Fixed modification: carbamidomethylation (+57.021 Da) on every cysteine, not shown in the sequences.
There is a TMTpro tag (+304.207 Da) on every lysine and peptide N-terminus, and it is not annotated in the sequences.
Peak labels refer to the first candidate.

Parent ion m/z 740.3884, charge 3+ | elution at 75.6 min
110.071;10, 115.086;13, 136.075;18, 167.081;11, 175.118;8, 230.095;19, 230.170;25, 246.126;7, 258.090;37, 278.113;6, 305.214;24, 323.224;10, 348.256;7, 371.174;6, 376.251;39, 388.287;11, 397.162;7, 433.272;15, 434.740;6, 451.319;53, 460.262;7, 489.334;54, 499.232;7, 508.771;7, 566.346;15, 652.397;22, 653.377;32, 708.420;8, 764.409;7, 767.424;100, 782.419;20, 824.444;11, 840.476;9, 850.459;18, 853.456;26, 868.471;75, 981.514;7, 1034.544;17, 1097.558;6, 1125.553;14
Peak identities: 451.319 y(1) | 566.346 y(2) | 653.377 y(3) | 782.419 y(4) | 853.456 y(5) | 981.514 y(6) | 376.251 b(1) | 489.334 b(2) | 652.397 b(3) | 767.424 b(4) | 868.471 b(5) | 1125.553 b(7) | 764.409 y(4)-H2O | 850.459 b(5)-H2O | 348.256 a(1) | 840.476 a(5) | 1097.558 a(7) | 230.095 int(PC-CO) | 258.090 int(PC) | 371.174 int(PCI) | 499.232 int(PCIQ) | 136.075 Y immonium | 305.214 cleaved tag
Suggested sequence: AIYDTPCIQAESDK 0.99
Calculated monoisotopic mass: 2218.1437 Da
Error: -0.1 ppm
Intensity explained: 78%
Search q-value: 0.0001
From protein: 26S proteasome non-ATPase regulatory subunit 12 (Psmd12, Q9D8W5)
Observed mass: 2218.143 Da
Order not shown by the fragments: P6-C7

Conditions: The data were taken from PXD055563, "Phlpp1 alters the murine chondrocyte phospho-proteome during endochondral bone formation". Material from Mus musculus was analysed. Digested with trypsin. The measurements were made on Orbitrap Fusion Lumos.